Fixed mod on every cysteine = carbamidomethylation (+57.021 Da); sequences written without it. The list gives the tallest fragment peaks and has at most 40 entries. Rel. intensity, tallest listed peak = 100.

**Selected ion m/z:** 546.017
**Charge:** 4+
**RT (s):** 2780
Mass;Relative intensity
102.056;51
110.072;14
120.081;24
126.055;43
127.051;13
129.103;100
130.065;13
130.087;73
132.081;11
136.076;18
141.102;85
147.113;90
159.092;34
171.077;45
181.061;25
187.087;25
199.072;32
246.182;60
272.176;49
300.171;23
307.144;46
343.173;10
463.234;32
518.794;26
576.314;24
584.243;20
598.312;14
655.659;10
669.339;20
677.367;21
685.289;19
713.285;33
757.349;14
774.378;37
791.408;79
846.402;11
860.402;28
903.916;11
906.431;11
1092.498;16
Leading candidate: ESGN[Deamidated]GRELGEDGLRAYTEVK (85%)
Theoretical neutral mass: 2180.0346 Da; Backbone bonds with an ion: 7 of 19; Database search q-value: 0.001; From protein: Aldehyde dehydrogenase X, mitochondrial (Aldh1b1, Q9CZS1)
Annotated peaks: a1+ 102.06, y1-H2O+ 129.10, y1-NH3+ 130.09, immonium Y 136.08, y1+ 147.11, b2-H2O+ 199.07, y2+ 246.18, internal GRE 343.17, y9++ 518.79, b6-H2O+ 584.24, y16+++ 598.31, y18+++ 655.66, y12++ 669.34, b7-H2O+ 713.29, b17++ 903.92

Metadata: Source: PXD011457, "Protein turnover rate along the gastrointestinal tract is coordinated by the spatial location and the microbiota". Sample organism: Mus musculus. Sample details: fraction: SAX fraction pH 3. The protease here was trypsin. Method used for fragmentation: HCD.